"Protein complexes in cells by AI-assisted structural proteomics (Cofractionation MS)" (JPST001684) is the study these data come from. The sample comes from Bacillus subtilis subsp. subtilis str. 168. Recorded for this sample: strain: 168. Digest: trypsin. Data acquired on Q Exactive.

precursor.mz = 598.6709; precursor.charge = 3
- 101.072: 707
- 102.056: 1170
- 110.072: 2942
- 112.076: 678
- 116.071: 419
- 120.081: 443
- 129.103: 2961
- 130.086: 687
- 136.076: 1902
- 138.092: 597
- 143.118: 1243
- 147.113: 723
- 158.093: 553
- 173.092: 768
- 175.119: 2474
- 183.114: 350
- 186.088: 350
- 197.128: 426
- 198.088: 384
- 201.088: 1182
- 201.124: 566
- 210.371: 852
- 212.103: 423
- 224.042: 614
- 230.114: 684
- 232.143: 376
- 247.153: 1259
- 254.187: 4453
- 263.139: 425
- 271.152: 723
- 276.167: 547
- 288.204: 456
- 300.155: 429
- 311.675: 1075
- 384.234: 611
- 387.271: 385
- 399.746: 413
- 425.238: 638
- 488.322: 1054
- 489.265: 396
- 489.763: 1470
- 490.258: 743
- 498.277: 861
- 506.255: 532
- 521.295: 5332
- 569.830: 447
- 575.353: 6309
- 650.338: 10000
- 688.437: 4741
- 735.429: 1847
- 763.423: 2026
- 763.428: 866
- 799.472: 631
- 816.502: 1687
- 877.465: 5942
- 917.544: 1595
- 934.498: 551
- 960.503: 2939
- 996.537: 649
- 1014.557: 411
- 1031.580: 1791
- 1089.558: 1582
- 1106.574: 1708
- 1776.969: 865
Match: NRIHEINTQLSTVIR
Certainty: 99%
Formula: C76H132N26O24 | Precursor error: +0.1 ppm | Explained intensity: 67% | Bonds covered: 13 of 14 | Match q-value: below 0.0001 | Protein: GTPase HflX (hflX, P94478)
Peak assignments:
  650.338 b5
  575.353 y5
  877.465 b7
  521.295 b4
  688.437 y6
  110.072 immonium H
  960.503 b8-H2O
  175.119 y1
  763.423 b6
  735.429 a6
  1031.580 y9
  1106.574 b9
  816.502 y7
  917.544 y8
  489.763 b8²⁺
  102.056 immonium E
  488.322 y4
  271.152 b2
  101.072 immonium Q
  230.114 TQ internal
  799.472 y7-NH3
  384.234 b3
  201.124 LS internal
  158.093 y1-NH3
  288.204 y2
  212.103 TQ-H2O internal
  399.746 y7-H2O²⁺
  1014.557 y9-NH3
  387.271 y3
  183.114 LS-H2O internal